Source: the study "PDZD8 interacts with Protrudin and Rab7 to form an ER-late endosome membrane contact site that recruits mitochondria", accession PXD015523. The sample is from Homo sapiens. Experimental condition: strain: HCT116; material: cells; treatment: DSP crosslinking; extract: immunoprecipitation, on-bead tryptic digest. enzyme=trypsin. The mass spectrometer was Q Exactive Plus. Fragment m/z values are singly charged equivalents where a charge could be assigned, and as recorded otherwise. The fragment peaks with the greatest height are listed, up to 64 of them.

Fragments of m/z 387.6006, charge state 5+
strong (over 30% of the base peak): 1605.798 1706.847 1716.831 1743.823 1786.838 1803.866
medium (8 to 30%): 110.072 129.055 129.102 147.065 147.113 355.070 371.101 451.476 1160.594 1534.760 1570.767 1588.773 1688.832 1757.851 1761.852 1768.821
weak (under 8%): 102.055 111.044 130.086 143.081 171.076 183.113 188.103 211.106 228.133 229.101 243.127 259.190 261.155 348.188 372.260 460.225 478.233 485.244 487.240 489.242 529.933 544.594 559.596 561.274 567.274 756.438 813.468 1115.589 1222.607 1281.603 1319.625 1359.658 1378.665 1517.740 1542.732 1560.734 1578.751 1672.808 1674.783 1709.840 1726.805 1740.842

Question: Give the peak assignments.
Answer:
* 102.06 = E immonium
* 110.07 = H immonium
* 129.10 = y1-H2O
* 130.09 = y1-NH3
* 147.11 = y1
* 211.11 = b2-NH3
* 228.13 = b2
* 243.13 = y4(2+)
* 261.16 = y2
* 348.19 = y3
* 460.23 = y13(3+)
* 485.24 = y4
* 1281.60 = y12
* 1378.67 = y13
* 1517.74 = y14-NH3
* 1534.76 = y14
* 1588.77 = y15-NH3
* 1605.80 = y15
* 1688.83 = y16-H2O
* 1706.85 = y16
* 1803.87 = y17-NH3

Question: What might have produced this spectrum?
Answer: INTARPGGGRPGWEHSNK
Chance of being right: 99%